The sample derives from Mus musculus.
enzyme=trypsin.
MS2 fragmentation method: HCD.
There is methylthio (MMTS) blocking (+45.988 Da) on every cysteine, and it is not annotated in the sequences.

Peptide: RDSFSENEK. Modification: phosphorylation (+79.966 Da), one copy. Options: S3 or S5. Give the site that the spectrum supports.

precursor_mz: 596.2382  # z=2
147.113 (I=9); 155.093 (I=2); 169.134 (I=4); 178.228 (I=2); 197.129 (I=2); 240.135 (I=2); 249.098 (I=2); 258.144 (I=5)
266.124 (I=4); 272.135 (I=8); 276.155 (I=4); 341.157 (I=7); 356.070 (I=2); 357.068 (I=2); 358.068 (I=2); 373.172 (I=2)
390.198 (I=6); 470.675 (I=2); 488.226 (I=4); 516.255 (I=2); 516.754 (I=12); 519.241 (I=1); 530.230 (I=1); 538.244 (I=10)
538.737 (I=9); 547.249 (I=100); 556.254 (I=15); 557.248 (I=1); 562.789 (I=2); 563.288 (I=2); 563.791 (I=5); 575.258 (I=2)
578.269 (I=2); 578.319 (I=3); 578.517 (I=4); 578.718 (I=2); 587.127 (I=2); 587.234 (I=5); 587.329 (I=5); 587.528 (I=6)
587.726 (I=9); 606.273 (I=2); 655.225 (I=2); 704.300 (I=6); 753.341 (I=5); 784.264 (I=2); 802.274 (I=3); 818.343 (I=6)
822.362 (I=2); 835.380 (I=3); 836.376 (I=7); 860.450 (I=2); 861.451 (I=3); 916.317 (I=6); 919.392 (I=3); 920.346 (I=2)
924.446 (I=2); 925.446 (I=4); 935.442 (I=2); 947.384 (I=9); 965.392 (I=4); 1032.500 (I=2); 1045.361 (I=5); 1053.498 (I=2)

Fits S3, not S5: y5 at 606.273 and y6 at 753.341. It is on S3, making the peptide RDS(ph)FSENEK.

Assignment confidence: 0.99
Annotated peaks:
y1	147.113
y2	276.155
y3	390.198
y4	519.241
y5	606.273
y6	753.341
y7	920.346
b2	272.135
b6	802.274
b7	916.317
b8	1045.361
y2-H2O	258.144
y3-NH3	373.172
y7-H3PO4	822.362
b3-H3PO4	341.157
b4-H3PO4	488.226
b5-H3PO4	575.258
b5-H2O	655.225
b6-H3PO4	704.300
b6-H2O	784.264
b7-H3PO4	818.343
b8-H3PO4	947.384
precursor-H3PO4(2+)	547.249
precursor-H2O(2+)	587.234
precursor-NH3(2+)	587.726